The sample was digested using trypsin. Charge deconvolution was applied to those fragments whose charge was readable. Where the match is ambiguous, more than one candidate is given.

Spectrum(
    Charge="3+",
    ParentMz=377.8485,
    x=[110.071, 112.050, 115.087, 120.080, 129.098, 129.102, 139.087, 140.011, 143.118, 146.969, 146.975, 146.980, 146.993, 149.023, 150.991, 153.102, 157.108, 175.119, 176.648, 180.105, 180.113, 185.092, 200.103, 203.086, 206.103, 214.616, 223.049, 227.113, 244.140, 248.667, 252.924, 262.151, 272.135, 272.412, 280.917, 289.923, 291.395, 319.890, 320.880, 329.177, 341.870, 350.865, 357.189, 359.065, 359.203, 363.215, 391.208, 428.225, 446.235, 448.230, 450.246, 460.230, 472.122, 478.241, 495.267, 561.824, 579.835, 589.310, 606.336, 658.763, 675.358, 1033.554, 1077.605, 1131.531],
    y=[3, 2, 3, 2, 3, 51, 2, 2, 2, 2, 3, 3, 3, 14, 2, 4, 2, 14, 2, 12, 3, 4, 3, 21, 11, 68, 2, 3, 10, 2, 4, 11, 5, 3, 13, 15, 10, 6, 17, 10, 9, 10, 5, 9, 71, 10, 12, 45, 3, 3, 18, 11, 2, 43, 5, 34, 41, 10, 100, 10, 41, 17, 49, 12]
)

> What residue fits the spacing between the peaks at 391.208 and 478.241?
The gap equals 87.033 and corresponds to serine (S), which has a residue mass of 87.032.

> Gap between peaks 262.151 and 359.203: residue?
The difference is 97.052, which corresponds to proline (P), residue mass 97.053.

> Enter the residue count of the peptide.
The peptide has 9 residues.

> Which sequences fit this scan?
1. RSFSKS[Phospho]PSR, probability 99%

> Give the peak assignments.
175.119 (y1+); 262.151 (y2+); 359.203 (y3+); 180.105 (y3++); 244.140 (b2+); 391.208 (b3+); 478.241 (b4+); 606.336 (b5+); 157.108 (y1-H2O+); 428.225 (y4-H3PO4+); 214.616 (y4-H3PO4++); 227.113 (b2-NH3+); 460.230 (b4-H2O+); 589.310 (b5-NH3+); 675.358 (b6-H3PO4+); 363.215 (a3+); 450.246 (a4+); 1131.531 (p+); 185.092 (internal PS); 120.080 (imm F)

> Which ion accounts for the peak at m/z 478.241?
That's b4+ at m/z 478.241, in other words the first 4 residues (RSFS), charge 1+.